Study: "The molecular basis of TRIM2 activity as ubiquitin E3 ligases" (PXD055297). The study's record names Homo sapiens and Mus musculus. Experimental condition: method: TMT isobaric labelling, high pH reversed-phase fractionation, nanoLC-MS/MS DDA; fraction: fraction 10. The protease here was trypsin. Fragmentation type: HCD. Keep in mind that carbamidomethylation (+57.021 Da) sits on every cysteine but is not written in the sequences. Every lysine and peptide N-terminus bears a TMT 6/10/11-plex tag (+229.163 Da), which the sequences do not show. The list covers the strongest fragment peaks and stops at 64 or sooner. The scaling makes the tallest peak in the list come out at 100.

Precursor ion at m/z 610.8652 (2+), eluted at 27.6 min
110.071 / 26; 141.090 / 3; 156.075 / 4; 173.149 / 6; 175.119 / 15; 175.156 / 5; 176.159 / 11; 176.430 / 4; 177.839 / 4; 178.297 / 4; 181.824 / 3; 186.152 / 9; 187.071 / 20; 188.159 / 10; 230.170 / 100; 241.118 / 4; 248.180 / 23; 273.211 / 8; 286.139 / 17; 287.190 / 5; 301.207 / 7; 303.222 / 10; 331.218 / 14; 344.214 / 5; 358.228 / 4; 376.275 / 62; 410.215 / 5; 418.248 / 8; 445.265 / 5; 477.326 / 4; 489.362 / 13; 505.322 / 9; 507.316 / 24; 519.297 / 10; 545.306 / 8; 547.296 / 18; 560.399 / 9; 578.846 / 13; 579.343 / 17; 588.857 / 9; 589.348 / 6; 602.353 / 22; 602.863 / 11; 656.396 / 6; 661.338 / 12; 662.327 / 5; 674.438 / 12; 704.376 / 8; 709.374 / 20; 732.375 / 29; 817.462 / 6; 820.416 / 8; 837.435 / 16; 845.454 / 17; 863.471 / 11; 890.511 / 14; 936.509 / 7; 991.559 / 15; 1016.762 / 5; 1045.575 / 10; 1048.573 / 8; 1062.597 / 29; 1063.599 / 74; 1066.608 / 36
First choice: TSENALK (confidence 0.99)
Mods: only the fixed ones; Elemental formula: C47[13C]8H95N11[15N]2O17; Intensity explained: 39%; Bonds covered: 6 of 6; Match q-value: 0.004; Neutral mass: 1219.716 Da; Specificity: one end was not made by the enzyme
Assigned peaks: 230.170 -> cleaved tag, 303.222 -> a1, 331.218 -> b1, 376.275 -> y1, 418.248 -> b2, 489.362 -> y2, 519.297 -> a3, 547.296 -> b3, 560.399 -> y3, 602.353 -> precursor-NH3++, 661.338 -> b4, 674.438 -> y4, 704.376 -> a5, 732.375 -> b5, 817.462 -> a6, 845.454 -> b6, 890.511 -> y6